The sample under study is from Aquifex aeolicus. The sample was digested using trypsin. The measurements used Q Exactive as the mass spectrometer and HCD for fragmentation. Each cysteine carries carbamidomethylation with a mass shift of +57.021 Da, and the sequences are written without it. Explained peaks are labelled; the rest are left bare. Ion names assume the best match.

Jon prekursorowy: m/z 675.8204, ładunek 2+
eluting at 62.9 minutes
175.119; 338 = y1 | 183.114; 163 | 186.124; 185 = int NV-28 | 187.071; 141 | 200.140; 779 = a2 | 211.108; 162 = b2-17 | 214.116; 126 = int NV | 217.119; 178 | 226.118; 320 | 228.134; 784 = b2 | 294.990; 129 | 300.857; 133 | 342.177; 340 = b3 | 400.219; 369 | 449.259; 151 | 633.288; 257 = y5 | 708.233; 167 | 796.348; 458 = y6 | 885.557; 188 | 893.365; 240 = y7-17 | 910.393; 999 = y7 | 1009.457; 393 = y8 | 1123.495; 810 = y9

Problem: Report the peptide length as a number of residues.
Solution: A total of 11 residues.

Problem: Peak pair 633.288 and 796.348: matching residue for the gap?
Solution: The difference is 163.060, which corresponds to tyrosine (Y), residue mass 163.063.

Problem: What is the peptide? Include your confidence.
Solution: NLNVNYEEAER
Confidence: high
Also possible: none

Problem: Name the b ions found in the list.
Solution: b2 and b3.

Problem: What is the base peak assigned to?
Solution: mz=910.393; ion=y7; description=the last 7 residues (NYEEAER), charge 1+